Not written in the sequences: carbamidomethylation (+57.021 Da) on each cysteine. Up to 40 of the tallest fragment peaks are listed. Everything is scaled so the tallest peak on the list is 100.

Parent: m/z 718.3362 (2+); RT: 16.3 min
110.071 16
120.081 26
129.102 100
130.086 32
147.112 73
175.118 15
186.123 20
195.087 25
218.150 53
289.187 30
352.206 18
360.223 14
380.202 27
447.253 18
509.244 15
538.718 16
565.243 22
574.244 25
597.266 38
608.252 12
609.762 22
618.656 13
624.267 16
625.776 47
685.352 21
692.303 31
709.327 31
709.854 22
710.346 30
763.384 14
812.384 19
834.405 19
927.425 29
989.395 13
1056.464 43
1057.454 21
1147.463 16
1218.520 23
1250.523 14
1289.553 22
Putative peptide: GKGHEDSMFSAAAK (secure)
PTMs: none | Theoretical neutral mass: 1434.6562 Da | Precursor mass error: +1.2 ppm | Matched intensity: 81% | Cleavages seen: 10 of 13 | Protein: Protein SPATA31F1 (SPATA31F1, Q6ZU69) | Taxon: Homo sapiens | Precursor neutral mass: 1434.658 Da | Order not fixed by the main ion series: G1-K2, S7-F9
Marked peaks: 110.071 (imm(H)) | 120.081 (imm(F)) | 129.102 (y1-H2O) | 130.086 (y1-NH3) | 147.112 (y1) | 186.123 (b2) | 195.087 (int(GH)) | 218.150 (y2) | 289.187 (y3) | 352.206 (a4) | 360.223 (y4) | 380.202 (b4) | 447.253 (y5) | 509.244 (b5) | 538.718 (b10++) | 565.243 (b11-H2O++) | 574.244 (b11++) | 597.266 (y11++) | 609.762 (b12++) | 624.267 (b6) | 625.776 (y12++) | 709.327 (prec-H2O++) | 812.384 (y8) | 927.425 (y9) | 989.395 (b9) | 1056.464 (y10) | 1147.463 (b11) | 1218.520 (b12) | 1250.523 (y12) | 1289.553 (b13)

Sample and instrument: The sample under study is from Homo sapiens. Sample details: material: ejaculated spermatozoa. Digestion of the proteins employed trypsin. Dissociation method: HCD.